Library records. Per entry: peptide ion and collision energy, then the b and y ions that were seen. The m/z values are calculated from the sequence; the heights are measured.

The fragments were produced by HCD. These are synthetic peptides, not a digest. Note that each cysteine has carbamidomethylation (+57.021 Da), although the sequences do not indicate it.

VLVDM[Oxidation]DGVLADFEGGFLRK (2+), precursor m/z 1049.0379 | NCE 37
147.113 2 y1
213.160 86 b2
303.214 8 y2
312.228 5 b3
416.298 6 y3
427.255 10 b4
563.366 4 y4
620.388 6 y5
677.409 51 y6
689.317 3 b6
746.339 6 b7
806.452 20 y7
953.520 100 y8
1068.547 44 y9
1139.584 77 y10
1252.668 92 y11
1351.737 14 y12
1408.758 46 y13
1523.785 17 y14

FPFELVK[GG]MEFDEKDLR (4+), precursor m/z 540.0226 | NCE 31
175.119 9 y1
245.128 31 b2
266.166 5 y4(2+)
288.203 97 y2
330.687 27 y5(2+)
388.201 6 y6(2+)
392.197 4 b3
403.230 21 y3
461.735 27 y7(2+)
475.566 19 y10(3+)
488.269 11 b7(2+)
508.589 12 y11(3+)
521.239 24 b4
526.256 45 y8(2+)
531.325 11 y4
546.284 5 y12(3+)
591.777 100 y9(2+)
618.310 2 b9(2+)
634.324 37 b5
638.321 6 y14(3+)
660.367 12 y5
670.672 43 y15(3+)
712.846 63 y10(2+)
733.392 24 b6
749.358 3 b11(2+)
762.380 20 y11(2+)
775.394 14 y6
818.922 16 y12(2+)
883.443 16 y13(2+)
922.463 19 y7
956.977 9 y14(2+)
975.530 2 b7
1051.505 13 y8
1182.546 5 y9

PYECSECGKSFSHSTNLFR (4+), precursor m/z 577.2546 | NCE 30
175.119 35 y1
261.123 56 b2
322.187 10 y2
390.166 23 b3
435.271 13 y3
437.730 27 y7(2+)
441.898 3 y11(3+)
460.905 5 y12(3+)
481.246 16 y8(2+)
514.249 34 y13(3+)
523.875 26 b13(3+)
549.314 60 y4
550.197 11 b4
552.885 18 b14(3+)
554.780 11 y9(2+)
557.263 6 y14(3+)
586.274 21 y15(3+)
598.296 50 y10(2+)
624.582 3 b16(3+)
637.229 13 b5
639.617 82 y16(3+)
650.362 79 y5
662.344 13 y11(2+)
682.632 87 y17(3+)
690.855 52 y12(2+)
716.779 11 b12(2+)
736.986 100 y18(3+)
737.394 82 y6
766.271 16 b6
770.870 63 y13(2+)
785.308 11 b13(2+)
835.391 23 y14(2+)
874.453 15 y7
878.907 63 y15(2+)
958.923 40 y16(2+)
961.485 15 y8
1023.444 5 y17(2+)
1195.585 10 y10

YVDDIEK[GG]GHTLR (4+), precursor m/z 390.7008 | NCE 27
175.119 26 y1
263.139 52 b2
263.658 6 y4(2+)
288.203 18 y2
292.169 22 y5(2+)
356.537 8 y8(3+)
378.166 16 b3
389.251 50 y3
413.238 83 y6(2+)
433.221 10 y10(3+)
477.759 82 y7(2+)
493.193 53 b4
526.310 27 y4
534.301 51 y8(2+)
583.331 100 y5
591.815 34 y9(2+)
606.277 4 b5
649.328 59 y10(2+)
825.469 13 y6
954.512 10 y7

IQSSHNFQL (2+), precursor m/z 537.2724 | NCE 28
132.102 27 y1
242.150 100 b2
260.160 22 y2
329.182 5 b3
334.162 9 b6(2+)
407.229 23 y3
407.696 18 b7(2+)
416.214 55 b4
416.701 24 y7(2+)
471.725 35 b8(2+)
480.730 7 y8(2+)
521.272 3 y4
553.273 4 b5
658.331 9 y5
667.316 16 b6
745.363 7 y6
814.384 51 b7
832.395 89 y7
942.443 29 b8
960.453 21 y8

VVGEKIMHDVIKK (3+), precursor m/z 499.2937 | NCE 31
147.113 25 y1
199.144 17 b2
256.166 2 b3
275.208 8 y2
370.227 2 y6(2+)
388.292 2 y3
487.360 5 y4
492.289 1 y8(2+)
505.260 6 b9(2+)
554.795 3 b10(2+)
556.336 10 y9(2+)
602.387 5 y5
611.337 2 b11(2+)
620.858 4 y10(2+)
649.368 100 y11(2+)
698.903 31 y12(2+)
739.446 6 y6
870.487 10 y7
983.571 6 y8

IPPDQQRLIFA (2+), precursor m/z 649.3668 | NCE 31
211.144 9 b2
237.123 3 y2
418.225 1 b7(2+)
474.767 8 b8(2+)
531.309 3 b9(2+)
544.298 8 y9(2+)
592.825 100 y10(2+)
875.510 3 y7
948.526 1 b8
990.537 2 y8
1087.589 33 y9
1184.642 2 y10

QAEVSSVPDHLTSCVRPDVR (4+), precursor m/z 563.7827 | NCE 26
200.103 11 b2
274.187 55 y2
329.146 4 b3
447.235 6 y11(3+)
517.928 74 y13(3+)
545.277 13 y9(2+)
550.951 15 y14(3+)
579.962 17 y15(3+)
601.819 9 y10(2+)
608.972 100 y16(3+)
641.995 23 y17(3+)
660.314 2 b18(3+)
670.349 9 y11(2+)
685.009 9 y18(3+)
708.688 6 y19(3+)
727.862 9 y12(2+)
776.388 79 y13(2+)
869.439 4 y15(2+)
912.955 6 y16(2+)

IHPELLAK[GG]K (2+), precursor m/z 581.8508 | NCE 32
147.113 11 y1
251.150 68 b2
389.251 19 y2
456.779 8 y7(2+)
460.288 15 y3
525.309 14 y8(2+)
573.372 5 y4
686.456 8 y5
815.499 4 y6
912.551 100 y7

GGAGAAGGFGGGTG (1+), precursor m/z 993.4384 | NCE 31
186.087 28 b3
243.109 31 b4
314.146 58 b5
348.151 74 y5
495.220 92 y6
499.226 56 b8
552.241 73 y7
609.263 100 y8
646.294 58 b9
680.300 64 y9
703.316 35 b10
760.337 36 b11
918.406 45 b13

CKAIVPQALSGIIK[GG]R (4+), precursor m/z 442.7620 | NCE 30
175.119 22 y1
265.674 17 y3(2+)
286.665 4 b5(2+)
289.133 10 b2
322.216 4 y4(2+)
335.191 3 b6(2+)
360.170 23 b3
394.243 12 y6(2+)
399.221 4 b7(2+)
399.575 6 y10(3+)
417.257 66 y2
434.739 16 b8(2+)
473.254 78 b4
486.303 4 y8(2+)
530.341 100 y3
572.323 68 b5
598.859 36 y10(2+)
643.425 15 y4
669.375 3 b6
700.446 36 y5
787.478 72 y6
797.461 6 b14(2+)
868.471 6 b8
900.562 19 y7
971.600 34 y8
1099.658 5 y9
1125.609 3 b11

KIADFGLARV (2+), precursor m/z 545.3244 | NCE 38
242.186 6 b2
274.187 3 y2
313.223 3 b3
345.224 4 y3
389.216 2 y7(2+)
428.250 2 b4
458.309 2 y4
515.330 17 y5
662.398 85 y6
777.425 24 y7
848.462 100 y8
961.547 39 y9

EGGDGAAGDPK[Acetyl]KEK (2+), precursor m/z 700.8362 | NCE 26
147.113 7 y1
244.093 2 b3
276.155 8 y2
359.120 10 b4
404.250 6 y3
457.751 2 y8(2+)
487.178 14 b6
493.269 1 y9(2+)
521.780 49 y10(2+)
558.215 11 b7
579.293 11 y11(2+)
607.804 20 y12(2+)
615.237 1 b8
636.315 25 y13(2+)
671.409 100 y5
730.264 34 b9
786.436 8 y6
843.457 47 y7
914.494 53 y8
985.531 13 y9
997.422 4 b11
1042.553 20 y10
1125.517 2 b12
1214.601 1 y12
1254.560 6 b13

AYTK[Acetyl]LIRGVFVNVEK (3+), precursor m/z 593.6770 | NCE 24
147.113 2 y1
235.108 10 b2
276.155 1 y2
336.155 2 b3
368.205 1 y6(2+)
444.769 2 b7(2+)
473.279 1 b8(2+)
489.267 1 y4
522.814 1 b9(2+)
524.301 8 y9(2+)
580.843 11 y10(2+)
588.335 7 y5
619.345 1 b5
637.385 13 y11(2+)
722.438 18 y12(2+)
735.404 8 y6
772.962 100 y13(2+)
854.493 7 y14(2+)
891.493 3 y8
945.552 2 b8
1044.620 1 b9